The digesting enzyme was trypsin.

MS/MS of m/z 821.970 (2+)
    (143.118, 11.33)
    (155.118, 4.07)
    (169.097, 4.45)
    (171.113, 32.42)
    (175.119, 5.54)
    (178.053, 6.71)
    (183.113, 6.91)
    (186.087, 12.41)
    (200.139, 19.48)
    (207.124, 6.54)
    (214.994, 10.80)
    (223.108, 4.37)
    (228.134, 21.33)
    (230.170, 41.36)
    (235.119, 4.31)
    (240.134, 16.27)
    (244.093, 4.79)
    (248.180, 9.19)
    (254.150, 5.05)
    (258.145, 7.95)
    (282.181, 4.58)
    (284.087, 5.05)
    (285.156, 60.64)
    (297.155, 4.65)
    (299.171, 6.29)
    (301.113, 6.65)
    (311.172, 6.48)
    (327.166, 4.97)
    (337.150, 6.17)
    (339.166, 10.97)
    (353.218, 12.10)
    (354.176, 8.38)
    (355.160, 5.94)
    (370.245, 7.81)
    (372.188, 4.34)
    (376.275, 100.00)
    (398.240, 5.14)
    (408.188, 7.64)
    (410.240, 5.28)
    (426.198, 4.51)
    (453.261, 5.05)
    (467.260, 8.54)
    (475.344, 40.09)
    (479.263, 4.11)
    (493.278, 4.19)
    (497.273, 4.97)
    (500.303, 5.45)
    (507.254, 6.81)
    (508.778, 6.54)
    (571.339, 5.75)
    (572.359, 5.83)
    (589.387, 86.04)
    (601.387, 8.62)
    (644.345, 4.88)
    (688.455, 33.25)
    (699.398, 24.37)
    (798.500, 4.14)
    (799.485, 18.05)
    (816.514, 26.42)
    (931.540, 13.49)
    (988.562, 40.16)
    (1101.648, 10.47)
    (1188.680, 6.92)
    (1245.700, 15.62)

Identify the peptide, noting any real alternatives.
VANLGSLGDQVNVK[+229.1629] - confident

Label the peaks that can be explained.
143.118 [a2], 171.113 [b2], 186.087 [AN internal], 200.139 [NL-CO internal], 228.134 [NL internal], 230.170 [tag ion], 240.134 [LGS-H2O internal], 244.093 [DQ internal], 258.145 [LGS internal], 285.156 [b3], 299.171 [ANL internal], 301.113 [GDQ internal], 370.245 [a4], 372.188 [NLGS internal], 376.275 [y1], 398.240 [b4], 475.344 [y2], 572.359 [y3-NH3], 589.387 [y3], 688.455 [y4], 799.485 [y5-NH3], 816.514 [y5], 931.540 [y6], 988.562 [y7], 1101.648 [y8], 1188.680 [y9], 1245.700 [y10]

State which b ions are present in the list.
b2, b3 and b4.

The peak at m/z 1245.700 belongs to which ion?
That peak, m/z 1245.700, is y10: the last 10 residues (GSLGDQVNVK), charge 1+.

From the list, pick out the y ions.
y1, y2, y3, y4, y5, y6, y7, y8, y9 and y10.

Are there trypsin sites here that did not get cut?
No missed cleavages.